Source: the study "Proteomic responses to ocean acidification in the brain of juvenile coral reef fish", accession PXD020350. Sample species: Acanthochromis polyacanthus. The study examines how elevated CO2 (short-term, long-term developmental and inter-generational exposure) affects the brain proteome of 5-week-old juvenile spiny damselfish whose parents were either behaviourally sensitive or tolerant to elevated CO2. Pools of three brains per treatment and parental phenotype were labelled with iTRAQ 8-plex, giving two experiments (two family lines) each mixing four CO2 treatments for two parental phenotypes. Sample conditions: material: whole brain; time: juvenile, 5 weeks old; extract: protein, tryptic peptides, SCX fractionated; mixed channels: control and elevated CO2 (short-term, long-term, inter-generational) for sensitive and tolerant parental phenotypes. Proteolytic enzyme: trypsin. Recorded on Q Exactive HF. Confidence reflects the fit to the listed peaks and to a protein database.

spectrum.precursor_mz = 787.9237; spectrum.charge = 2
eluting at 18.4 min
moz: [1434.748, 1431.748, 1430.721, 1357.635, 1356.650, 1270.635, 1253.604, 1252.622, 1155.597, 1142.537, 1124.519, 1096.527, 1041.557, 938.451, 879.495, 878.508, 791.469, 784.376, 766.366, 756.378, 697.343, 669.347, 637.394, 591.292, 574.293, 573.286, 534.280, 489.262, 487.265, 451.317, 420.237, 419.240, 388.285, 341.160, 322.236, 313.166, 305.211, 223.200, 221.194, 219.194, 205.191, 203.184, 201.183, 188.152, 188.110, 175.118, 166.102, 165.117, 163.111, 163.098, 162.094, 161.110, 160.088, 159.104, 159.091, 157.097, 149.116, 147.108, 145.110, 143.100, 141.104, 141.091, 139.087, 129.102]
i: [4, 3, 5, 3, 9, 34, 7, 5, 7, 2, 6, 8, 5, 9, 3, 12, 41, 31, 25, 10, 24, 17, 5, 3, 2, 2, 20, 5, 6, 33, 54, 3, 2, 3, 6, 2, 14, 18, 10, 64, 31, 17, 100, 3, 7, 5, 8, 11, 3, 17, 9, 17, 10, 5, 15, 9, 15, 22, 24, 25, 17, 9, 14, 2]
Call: (+304.21)-DNYSPGWK(+304.21)
Certainty: very high
Also possible: none
Mods: an iTRAQ 8-plex tag on the N-terminus and an iTRAQ 8-plex tag on K8; Formula: C58[13C]14H107N17[15N]2O20; Precursor mass error: -1.4 ppm; Matched intensity: 37%; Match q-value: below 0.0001; Protein match: Bifunctional glutamate/proline--tRNA ligase (A0A3Q1EBQ1); Position in protein: 1300-1307; Precursor neutral mass: 1573.833 Da; Residues whose order the peaks leave open: P5-G6
Assigned peaks:
420.237 b1
791.469 y4
451.317 y1
784.376 b4
766.366 b4-18
697.343 b3
534.280 b2
669.347 a3
159.091 immonium W
305.211 tag ion
878.508 y5
756.378 a4
938.451 b6
1096.527 a7
1155.597 y7
1124.519 b7
637.394 y2
1041.557 y6
341.160 internal PGW